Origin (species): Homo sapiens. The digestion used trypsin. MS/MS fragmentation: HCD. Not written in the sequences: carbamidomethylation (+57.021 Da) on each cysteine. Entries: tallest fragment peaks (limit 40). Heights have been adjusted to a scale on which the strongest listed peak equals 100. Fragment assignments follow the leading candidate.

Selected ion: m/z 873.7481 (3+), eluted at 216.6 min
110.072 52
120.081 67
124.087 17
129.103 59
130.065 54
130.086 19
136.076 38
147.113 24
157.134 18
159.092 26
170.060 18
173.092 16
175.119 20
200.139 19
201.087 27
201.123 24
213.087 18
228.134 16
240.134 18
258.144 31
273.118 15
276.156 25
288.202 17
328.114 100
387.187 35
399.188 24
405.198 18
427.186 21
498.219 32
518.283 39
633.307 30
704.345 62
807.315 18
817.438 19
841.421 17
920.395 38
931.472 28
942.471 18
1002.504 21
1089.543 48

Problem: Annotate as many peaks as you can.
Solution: 147.11 y1 +K, 276.16 y2 +E, 405.20 y3 +E, 518.28 y4 +I, 633.31 y5 +D, 704.35 y6 +A, 817.44 y7 +I, 931.47 y8 +N, 1002.50 y9 +A, 1089.54 y10 +S, 201.09 b2 +AE, 807.32 b7, 920.40 b8 +L, 129.10 y1-18, 130.09 y1-17, 258.14 y2-18, 387.19 y3-18, 841.42 y16-18^2, 173.09 a2, 200.14 internal-NI-28, 201.12 internal-IS, 213.09 internal-PD, 228.13 internal-NI, 273.12 internal-SAN, 328.11 internal-PDD, 427.19 internal-PDDV, 498.22 internal-PDDVA, 120.08 immonium F

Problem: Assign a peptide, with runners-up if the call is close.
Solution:
#1 AESDFEQLPDDVAISANIADIEEK | 99%

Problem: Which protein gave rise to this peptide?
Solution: Neutrophil cytosol factor 4 (NCF4, Q15080), residues 9 to 32.

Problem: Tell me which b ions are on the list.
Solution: b2, b7 and b8.

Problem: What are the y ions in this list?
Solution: y1, y2, y3, y4, y5, y6, y7, y8, y9 and y10.